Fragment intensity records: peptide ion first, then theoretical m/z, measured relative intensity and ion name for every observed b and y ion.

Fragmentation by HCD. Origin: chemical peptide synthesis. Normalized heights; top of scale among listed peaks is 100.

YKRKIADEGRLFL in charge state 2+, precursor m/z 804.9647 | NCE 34
734.4196 <100> = y6
875.5098 <98> = b7
609.3411 <40> = b10^2+
1161.6626 <39> = y10
605.3770 <37> = y5
920.4836 <29> = y8
1033.5676 <27> = y9
448.2667 <20> = b3
1004.5524 <17> = b8
739.4174 <15> = b12^2+
659.3855 <14> = y11^2+
576.3616 <9> = b4
292.1656 <8> = b2
849.4465 <8> = y7
279.1703 <8> = y2
665.8831 <7> = b11^2+
723.4330 <6> = y12^2+
689.4457 <6> = b5
760.4828 <6> = b6
1061.5739 <4> = b9
502.7798 <2> = b8^2+

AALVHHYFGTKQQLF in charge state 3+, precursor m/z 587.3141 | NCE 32
166.0863 <100> = y1
256.1656 <50> = b3
143.0815 <48> = b2
629.3518 <36> = b6
703.3542 <34> = y11^2+
809.4304 <32> = y13^2+
741.3860 <27> = b13^2+
634.8248 <26> = y10^2+
752.8884 <26> = y12^2+
792.4152 <24> = b7
677.3568 <23> = b12^2+
821.4516 <23> = y7
382.7187 <22> = y6^2+
279.1703 <21> = y2
396.7112 <17> = b7^2+
1131.5834 <17> = y9
663.3824 <16> = y5
968.5200 <15> = y8
492.2929 <14> = b5
1268.6422 <14> = y10
470.2454 <12> = b8^2+
797.9281 <10> = b14^2+
355.2340 <10> = b4
764.4301 <9> = y6
939.4835 <9> = b8

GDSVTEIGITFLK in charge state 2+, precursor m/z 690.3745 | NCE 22
1021.5928 <100> = y9
678.4185 <84> = y6
791.5026 <42> = y7
920.5452 <34> = y8
508.3130 <28> = y4
359.1561 <21> = b4
702.3304 <20> = b7
260.0877 <19> = b3
589.2464 <15> = b6
460.2038 <13> = b5
407.2653 <13> = y3
621.3970 <11> = y5
147.1128 <10> = y1
872.4360 <8> = b9
260.1969 <7> = y2
604.3503 <7> = y11^2+
511.3000 <6> = y9^2+
560.8342 <5> = y10^2+
759.3519 <5> = b8
1120.6613 <5> = y10
973.4836 <3> = b10
1233.6361 <3> = b12
173.0557 <3> = b2
1207.6932 <2> = y11
661.8638 <1> = y12^2+

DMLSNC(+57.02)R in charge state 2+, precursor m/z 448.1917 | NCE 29
536.2245 <100> = y4
649.3086 <94> = y5
247.0747 <32> = b2
449.1925 <15> = y3
175.1190 <6> = y1
325.1580 <4> = y5^2+
335.1496 <3> = y2
360.1588 <2> = b3
780.3491 <1> = y6

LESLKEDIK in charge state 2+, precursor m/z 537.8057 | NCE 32
260.1969 <100> = y2
832.4775 <65> = y7
815.4146 <62> = b7
243.1339 <38> = b2
147.1128 <37> = y1
416.7424 <28> = y7^2+
632.3614 <19> = y5
481.2637 <18> = y8^2+
961.5201 <15> = y8
330.1660 <13> = b3
504.2664 <11> = y4
745.4454 <10> = y6
375.2238 <5> = y3
928.4986 <5> = b8
700.3876 <4> = b6
443.2500 <3> = b4
571.3450 <3> = b5
373.2263 <1> = y6^2+
316.6843 <1> = y5^2+
408.2109 <1> = b7^2+

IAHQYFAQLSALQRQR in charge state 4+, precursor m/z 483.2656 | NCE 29
550.3202 <100> = y9^2+
486.2909 <72> = y8^2+
450.2459 <71> = b4
429.7488 <58> = y7^2+
585.8387 <52> = y10^2+
613.3093 <15> = b5
760.3777 <12> = b6
659.3729 <8> = y11^2+
175.1190 <7> = y1
386.2328 <6> = y6^2+
606.3237 <6> = y15^3+
185.1284 <6> = b2
831.4148 <6> = b7
804.9339 <4> = y13^2+
587.3372 <4> = y4
959.4734 <4> = b8
234.1453 <4> = y5^3+
322.1874 <4> = b3
580.2984 <2> = b10^2+
303.1775 <2> = y2
740.9046 <2> = y12^2+
480.2403 <2> = b8^2+
582.6447 <2> = y14^3+
416.2110 <2> = b7^2+
294.1722 <2> = y4^2+
350.7143 <2> = y5^2+

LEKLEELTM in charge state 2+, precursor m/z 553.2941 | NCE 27
251.1060 <100> = y2
150.0583 <87> = y1
855.4822 <70> = b7
956.5299 <40> = b8
613.3555 <38> = b5
742.3981 <38> = b6
863.4543 <31> = y7
243.1339 <24> = b2
478.7686 <23> = b8^2+
992.4969 <11> = y8
428.2448 <11> = b7^2+
484.3130 <10> = b4
371.2289 <8> = b3
364.1901 <4> = y3
371.7027 <3> = b6^2+
493.2327 <3> = y4
622.2753 <2> = y5

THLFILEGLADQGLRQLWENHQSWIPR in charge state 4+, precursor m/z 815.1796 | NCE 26
239.1139 <100> = b2
352.1979 <57> = b3
1007.2015 <56> = y25^3+
969.5068 <42> = y24^3+
882.7894 <30> = y22^3+
920.4841 <21> = y23^3+
499.2664 <18> = b4
845.0947 <17> = y21^3+
612.3504 <15> = b5
683.3573 <12> = y16^3+
802.0805 <12> = y20^3+
658.3671 <11> = y5
272.1717 <10> = y2
786.4257 <8> = y6
519.2674 <7> = y8^2+
725.4344 <7> = b6
854.4771 <6> = b7
462.2459 <6> = y7^2+
1202.6171 <6> = y20^2+
867.4504 <5> = b22^3+
745.3787 <4> = y18^3+
824.7643 <4> = b21^3+
1117.5643 <4> = y18^2+
385.2558 <4> = y3
1024.5323 <3> = y16^2+
1037.5276 <3> = y8
797.3997 <3> = y12^2+
923.4846 <3> = y7
175.1190 <3> = y1
1111.0918 <3> = b19^2+
1323.6804 <3> = y22^2+
1210.6466 <3> = b11
783.0733 <2> = y19^3+
571.3351 <2> = y4
911.4985 <2> = b8
1267.1384 <2> = y21^2+
958.4875 <2> = b24^3+
960.5030 <2> = y15^2+
1082.0458 <2> = y17^2+
676.8284 <1> = y10^2+
1352.6494 <1> = y10
996.1823 <1> = b25^3+
953.5309 <1> = b17^2+
896.4611 <1> = b23^3+
721.6996 <1> = y17^3+
583.7887 <1> = y9^2+

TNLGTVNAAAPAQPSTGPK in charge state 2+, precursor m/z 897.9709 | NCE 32
882.4680 <100> = y9
586.3195 <73> = y6
953.5051 <42> = y10
1209.6222 <37> = y13
1024.5422 <37> = y11
216.0979 <26> = b2
1095.5793 <20> = y12
1308.6907 <9> = y14
402.2347 <7> = y4
714.3781 <7> = y7
329.1819 <5> = b3
386.2034 <5> = b4
301.1870 <5> = y3
487.2511 <5> = b5
1466.7598 <5> = y16
771.3995 <4> = b8
244.1656 <3> = y2
785.4152 <3> = y8
147.1128 <2> = y1

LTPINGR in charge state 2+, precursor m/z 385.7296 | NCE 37
459.2674 <100> = y4
556.3202 <98> = y5
346.1833 <96> = y3
278.6637 <25> = y5^2+
175.1190 <22> = y1
215.1390 <13> = b2
232.1404 <11> = y2
657.3679 <2> = y6
230.1373 <1> = y4^2+

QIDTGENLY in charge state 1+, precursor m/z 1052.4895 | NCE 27
758.3315 <100> = b7
515.2460 <97> = b5
871.4156 <88> = b8
644.2886 <79> = b6
458.2245 <43> = b4
357.1768 <39> = b3
242.1499 <31> = b2
811.3469 <21> = y7
409.2082 <19> = y3
295.1652 <9> = y2
538.2507 <5> = y4
924.4309 <3> = y8
182.0812 <3> = y1

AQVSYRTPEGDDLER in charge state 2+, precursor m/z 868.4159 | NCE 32
175.1190 <100> = y1
417.2456 <74> = y3
532.2725 <70> = y4
1319.5862 <64> = b12
1204.5593 <57> = b11
200.1030 <52> = b2
704.3210 <42> = y6
930.4163 <39> = y8
1032.5109 <31> = b9
1031.4640 <28> = y9
1561.7129 <14> = b14
705.3679 <11> = b6

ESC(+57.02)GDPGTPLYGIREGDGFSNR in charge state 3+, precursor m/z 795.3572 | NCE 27
918.4554 <100> = y17^2+
790.8944 <34> = y14^2+
1004.4796 <10> = y19^2+
975.9689 <8> = y18^2+
580.2838 <7> = y5
869.9290 <6> = y16^2+
549.1609 <4> = b5
841.4183 <4> = y15^2+
175.1190 <4> = y1
685.8260 <3> = y12^2+
1084.4949 <3> = y20^2+
804.2828 <3> = b8
604.2944 <3> = y11^2+
519.2416 <2> = y9^2+

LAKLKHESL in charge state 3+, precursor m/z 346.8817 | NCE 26
463.2769 <100> = y8^2+
454.2716 <33> = b8^2+
726.4145 <25> = y6
427.7584 <22> = y7^2+
132.1019 <14> = y1
613.3304 <12> = y5
485.2354 <12> = y4
219.1339 <11> = y2
185.1284 <6> = b2
410.7556 <6> = b7^2+
313.2234 <4> = b3
426.3075 <2> = b4
110.0706 <2> = immonium H
363.7109 <2> = y6^2+
346.2343 <1> = b6^2+